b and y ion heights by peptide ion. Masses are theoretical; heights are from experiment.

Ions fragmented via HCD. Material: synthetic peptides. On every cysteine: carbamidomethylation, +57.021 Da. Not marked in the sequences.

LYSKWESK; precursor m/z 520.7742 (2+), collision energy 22
147.113   3 "y1"
234.145   48 "y2"
277.155   31 "b2"
363.187   2 "y3"
364.187   3 "b3"
382.701   16 "y6²⁺"
464.232   30 "y7²⁺"
549.267   11 "y4"
677.362   7 "y5"
764.394   100 "y6"
807.404   38 "b6"
894.436   2 "b7"
927.457   17 "y7"

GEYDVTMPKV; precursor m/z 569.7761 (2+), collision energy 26
118.086   3 "y1"
187.071   51 "b2"
246.181   13 "y2"
343.234   100 "y3"
350.135   9 "b3"
465.162   12 "b4"
474.274   25 "y4"
476.744   25 "y8²⁺"
564.230   11 "b5"
575.322   63 "y5"
665.278   7 "b6"
674.391   39 "y6"
789.417   68 "y7"
796.318   4 "b7"
952.481   94 "y8"

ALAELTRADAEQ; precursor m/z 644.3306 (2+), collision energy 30
147.076   91 "y1"
185.128   88 "b2"
256.166   37 "b3"
276.119   9 "y2"
347.156   3 "y3"
385.208   23 "b4"
533.220   3 "y5"
689.321   17 "y6"
755.441   14 "b7"
790.369   65 "y7"
826.478   11 "b8"
903.453   63 "y8"
941.505   38 "b9"
1012.542   28 "b10"
1032.496   56 "y9"
1103.533   100 "y10"
1141.585   72 "b11"

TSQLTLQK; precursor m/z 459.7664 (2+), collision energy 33
147.113   100 "y1"
189.087   40 "b2"
275.171   33 "y2"
317.146   6 "b3"
388.255   40 "y3"
430.230   7 "b4"
489.303   73 "y4"
602.387   90 "y5"
730.446   35 "y6"
817.478   26 "y7"

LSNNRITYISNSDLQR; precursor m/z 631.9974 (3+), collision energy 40
175.119   76 "y1"
201.123   25 "b2"
293.159   5 "b5²⁺"
303.178   14 "y2"
315.166   3 "b3"
400.225   3 "b7²⁺"
416.262   88 "y3"
429.209   2 "b4"
481.756   1 "b8²⁺"
531.289   20 "y4"
585.310   34 "b5"
618.321   37 "y5"
732.363   39 "y6"
790.413   3 "y13²⁺"
799.442   31 "b7"
819.396   100 "y7"
847.434   10 "y14²⁺"
890.950   13 "y15²⁺"
932.480   18 "y8"
962.505   39 "b8"
1075.589   3 "b9"
1095.543   7 "y9"
1162.621   1 "b10"
1196.591   5 "y10"

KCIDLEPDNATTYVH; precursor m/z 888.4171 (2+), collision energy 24
156.077   79 "y1"
255.145   24 "y2"
289.133   13 "b2"
402.217   10 "b3"
418.208   11 "y3"
517.244   25 "b4"
519.256   10 "y4"
543.250   2 "b9²⁺"
578.769   3 "b10²⁺"
620.304   7 "y5"
630.328   21 "b5"
679.816   2 "b12²⁺"
691.341   5 "y6"
759.371   67 "b6"
761.348   9 "b13²⁺"
805.384   12 "y7"
810.882   10 "b14²⁺"
824.370   11 "y14²⁺"
856.423   3 "b7"
920.411   2 "y8"
971.450   10 "b8"
1017.464   100 "y9"
1146.506   22 "y10"
1156.530   4 "b10"
1257.578   4 "b11"
1259.590   14 "y11"
1358.626   4 "b12"
1374.617   9 "y12"
1487.701   6 "y13"
1521.689   5 "b13"
1620.757   8 "b14"

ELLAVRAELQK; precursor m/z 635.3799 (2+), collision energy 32
147.113   65 "y1"
243.134   100 "b2"
275.171   23 "y2"
356.218   23 "b3"
388.255   30 "y3"
422.256   2 "y7²⁺"
427.255   10 "b4"
441.756   3 "b8²⁺"
457.775   12 "y8²⁺"
498.298   1 "b9²⁺"
514.317   65 "y9²⁺"
517.298   2 "y4"
526.324   2 "b5"
570.859   32 "y10²⁺"
588.335   10 "y5"
682.425   12 "b6"
744.436   26 "y6"
753.462   18 "b7"
843.505   40 "y7"
882.504   99 "b8"
914.542   100 "y8"
995.588   94 "b9"
1027.626   97 "y9"
1123.647   83 "b10"
1140.710   5 "y10"

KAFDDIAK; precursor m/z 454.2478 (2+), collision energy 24
147.113   29 "y1"
200.139   10 "b2"
218.150   17 "y2"
331.234   24 "y3"
347.208   2 "b3"
462.235   8 "b4"
561.288   9 "y5"
577.262   20 "b5"
690.346   12 "b6"
708.356   57 "y6"
761.383   20 "b7"
779.393   100 "y7"